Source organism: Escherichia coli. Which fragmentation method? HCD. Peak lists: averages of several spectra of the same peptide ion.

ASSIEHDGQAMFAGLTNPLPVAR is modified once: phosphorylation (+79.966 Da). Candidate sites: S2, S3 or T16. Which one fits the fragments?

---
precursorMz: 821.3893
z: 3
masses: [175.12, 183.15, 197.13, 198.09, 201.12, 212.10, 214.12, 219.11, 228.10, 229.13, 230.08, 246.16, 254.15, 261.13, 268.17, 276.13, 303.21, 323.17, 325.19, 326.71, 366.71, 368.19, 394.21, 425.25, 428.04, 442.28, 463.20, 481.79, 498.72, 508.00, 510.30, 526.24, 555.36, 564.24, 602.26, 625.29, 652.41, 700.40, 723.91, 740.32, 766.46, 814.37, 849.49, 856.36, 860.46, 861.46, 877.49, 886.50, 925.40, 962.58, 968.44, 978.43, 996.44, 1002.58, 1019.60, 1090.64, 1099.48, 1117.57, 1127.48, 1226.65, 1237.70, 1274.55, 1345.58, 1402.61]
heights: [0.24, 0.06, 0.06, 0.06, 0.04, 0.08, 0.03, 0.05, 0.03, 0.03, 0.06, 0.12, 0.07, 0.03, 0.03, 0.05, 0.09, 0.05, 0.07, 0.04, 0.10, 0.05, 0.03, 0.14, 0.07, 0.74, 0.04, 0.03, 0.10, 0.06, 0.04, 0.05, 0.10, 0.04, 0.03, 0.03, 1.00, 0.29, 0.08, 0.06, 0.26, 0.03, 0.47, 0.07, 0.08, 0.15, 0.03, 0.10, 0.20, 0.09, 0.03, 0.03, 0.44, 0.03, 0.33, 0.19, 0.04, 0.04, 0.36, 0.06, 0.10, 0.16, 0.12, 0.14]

The modification sits at T16, so the peptide is ASSIEHDGQAMFAGLT(+79.97)NPLPVAR. Supporting ion data: b9 at 925.40, b10 at 996.44 and b11 at 1127.48. Fit: T16, not S3. For b9 at 925.40, b10 at 996.44 and b11 at 1127.48, T16 gives a match and placement on S2 gives none.

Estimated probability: 0.99
Peaks accounted for:
y1: 175.12
PV internal: 197.13
SI internal: 201.12
NP internal: 212.10
FA internal: 219.11
b3-H2O: 228.10
y2-NH3: 229.13
y2: 246.16
PVA internal: 268.17
FAG internal: 276.13
NPL internal: 325.19
y6++: 326.71
y4-NH3: 425.25
y4: 442.28
b9++: 463.20
y9-H3PO4++: 481.79
b10++: 498.72
y10-H3PO4++: 510.30
y5: 555.36
b11++: 564.24
b6: 625.29
y6: 652.41
b7: 740.32
y7: 766.46
y8-H3PO4: 849.49
b9: 925.40
y9-H3PO4: 962.58
a10: 968.44
b10-H2O: 978.43
b10: 996.44
y10-H3PO4: 1019.60
y11-H3PO4: 1090.64
a11: 1099.48
y10: 1117.57
b11: 1127.48
y12-H3PO4: 1237.70
b12: 1274.55
b13: 1345.58
b14: 1402.61